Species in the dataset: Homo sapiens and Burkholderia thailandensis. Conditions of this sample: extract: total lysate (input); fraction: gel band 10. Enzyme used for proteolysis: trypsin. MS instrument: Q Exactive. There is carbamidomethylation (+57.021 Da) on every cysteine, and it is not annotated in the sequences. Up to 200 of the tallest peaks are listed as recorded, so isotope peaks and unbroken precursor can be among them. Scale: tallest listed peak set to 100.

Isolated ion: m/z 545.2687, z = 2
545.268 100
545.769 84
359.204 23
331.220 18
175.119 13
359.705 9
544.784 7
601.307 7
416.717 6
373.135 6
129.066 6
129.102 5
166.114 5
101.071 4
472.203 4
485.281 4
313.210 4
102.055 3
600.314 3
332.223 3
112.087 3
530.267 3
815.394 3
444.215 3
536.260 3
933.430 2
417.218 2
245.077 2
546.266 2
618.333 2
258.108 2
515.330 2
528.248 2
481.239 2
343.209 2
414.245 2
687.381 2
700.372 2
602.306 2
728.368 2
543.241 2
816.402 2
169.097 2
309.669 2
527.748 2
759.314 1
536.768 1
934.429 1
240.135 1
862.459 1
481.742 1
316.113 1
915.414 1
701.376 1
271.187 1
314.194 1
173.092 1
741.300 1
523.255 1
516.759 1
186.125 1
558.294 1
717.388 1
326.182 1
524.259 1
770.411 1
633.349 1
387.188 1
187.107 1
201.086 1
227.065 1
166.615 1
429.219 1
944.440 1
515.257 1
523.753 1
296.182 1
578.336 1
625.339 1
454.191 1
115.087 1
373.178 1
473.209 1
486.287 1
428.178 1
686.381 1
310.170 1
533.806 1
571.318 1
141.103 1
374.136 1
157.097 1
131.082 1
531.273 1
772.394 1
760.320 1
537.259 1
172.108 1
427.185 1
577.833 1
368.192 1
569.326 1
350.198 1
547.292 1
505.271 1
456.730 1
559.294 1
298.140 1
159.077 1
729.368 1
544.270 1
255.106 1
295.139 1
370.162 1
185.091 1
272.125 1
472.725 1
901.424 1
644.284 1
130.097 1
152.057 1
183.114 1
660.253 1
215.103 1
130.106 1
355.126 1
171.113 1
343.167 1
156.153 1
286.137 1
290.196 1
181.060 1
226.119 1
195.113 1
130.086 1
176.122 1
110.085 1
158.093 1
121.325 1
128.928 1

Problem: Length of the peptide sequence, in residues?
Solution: A total of 10 residues.

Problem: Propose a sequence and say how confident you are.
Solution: GAEDVATDRR
Probability correct: 99%

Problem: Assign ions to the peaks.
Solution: 101.07 = a2 | 102.06 = immonium E | 112.09 = immonium R-NH3 | 129.07 = b2 | 158.09 = y1-NH3 | 171.11 = int VA | 173.09 = int AT | 175.12 = y1 | 176.12 = y1 iso1 | 187.11 = int DV-CO | 201.09 = int AE | 215.10 = int DV | 227.07 = int ED-H2O | 245.08 = int ED | 258.11 = b3 | 286.14 = int DVA | 309.67 = y5(2+) | 310.17 = y5(2+) iso1 | 313.21 = y2-H2O | 314.19 = y2-NH3 | 316.11 = int AED | 331.22 = y2 | 332.22 = y2 iso1 | 350.20 = y6-H2O(2+) | 355.13 = b4-H2O | 359.20 = y6(2+) | 359.71 = y6(2+) iso1 | 373.14 = b4 | 374.14 = b4 iso1 | 387.19 = int DVAT | 416.72 = y7(2+) | 417.22 = y7(2+) iso1 | 429.22 = y3-NH3 | 454.19 = b5-H2O | 472.20 = b5 | 472.73 = y8-NH3(2+) | 473.21 = b5 iso1 | 481.24 = y8(2+) | 481.74 = y8(2+) iso1 | 516.76 = y9(2+) | 530.27 = y4-NH3 | 531.27 = y4-NH3 iso1 | 536.26 = precursor-H2O(2+) | 543.24 = b6 | 545.27 = precursor(2+) | 545.77 = precursor(2+) iso1 | 546.27 = precursor(2+) iso2 | 547.29 = y4 | 601.31 = y5-NH3 | 602.31 = y5-NH3 iso1 | 618.33 = y5 | 644.28 = b7 | 700.37 = y6-NH3 | 701.38 = y6-NH3 iso1 | 741.30 = b8-H2O | 759.31 = b8 | 760.32 = b8 iso1 | 815.39 = y7-NH3 | 816.40 = y7-NH3 iso1 | 915.41 = b9 | 944.44 = y8-NH3

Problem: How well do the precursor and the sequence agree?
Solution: Calculated m/z 545.2678 implies an error of +1.6 ppm.

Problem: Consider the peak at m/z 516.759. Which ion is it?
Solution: m/z 516.759 is assigned as y9(2+), that is, the last 9 residues (AEDVATDRR), charge 2+.

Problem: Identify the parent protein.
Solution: Uncharacterized protein (C7S16_5345, A0AAW9CLT7, Burkholderia thailandensis), residues 34 to 43.

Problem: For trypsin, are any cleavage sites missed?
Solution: Yes: after R9 (1 in all).